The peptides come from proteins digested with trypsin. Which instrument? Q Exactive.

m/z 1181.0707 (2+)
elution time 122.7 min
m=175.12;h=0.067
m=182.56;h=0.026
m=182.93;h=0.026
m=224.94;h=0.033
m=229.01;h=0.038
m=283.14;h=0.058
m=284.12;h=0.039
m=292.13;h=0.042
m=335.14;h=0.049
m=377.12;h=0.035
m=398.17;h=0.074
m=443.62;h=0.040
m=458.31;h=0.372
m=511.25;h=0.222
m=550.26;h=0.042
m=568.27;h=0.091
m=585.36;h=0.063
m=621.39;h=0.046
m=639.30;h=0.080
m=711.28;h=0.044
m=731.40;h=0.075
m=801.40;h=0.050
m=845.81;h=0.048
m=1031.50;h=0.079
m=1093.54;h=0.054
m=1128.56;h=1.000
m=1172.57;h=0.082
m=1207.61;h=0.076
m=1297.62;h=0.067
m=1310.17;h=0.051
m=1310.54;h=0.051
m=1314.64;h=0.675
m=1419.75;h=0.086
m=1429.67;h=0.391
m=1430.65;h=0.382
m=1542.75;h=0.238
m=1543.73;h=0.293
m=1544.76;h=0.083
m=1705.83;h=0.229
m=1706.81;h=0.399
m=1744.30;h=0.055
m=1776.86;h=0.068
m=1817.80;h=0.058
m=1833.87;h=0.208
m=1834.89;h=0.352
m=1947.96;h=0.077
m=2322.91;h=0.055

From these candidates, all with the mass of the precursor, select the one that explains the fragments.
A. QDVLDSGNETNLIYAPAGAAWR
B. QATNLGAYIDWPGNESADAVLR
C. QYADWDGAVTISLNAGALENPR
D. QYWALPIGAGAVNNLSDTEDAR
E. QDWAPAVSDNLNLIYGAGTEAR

B = QATNLGAYIDWPGNESADAVLR.

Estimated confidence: good
Peak labels: 1128.56 [y11], 1314.64 [y12], 1429.67 [y13], 458.31 [y4], 1542.75 [y14], 1705.83 [y15], 511.25 [b5-NH3], 1833.87 [y17], 568.27 [b6-NH3], 1172.57 [prec-NH3++], 639.30 [b7-NH3], 1031.50 [y10], 731.40 [y7], 398.17 [b4-NH3], 1776.86 [y16], 175.12 [y1], 1297.62 [y12-NH3], 283.14 [b3-H2O], 292.13 [GAY internal], 284.12 [b3-NH3]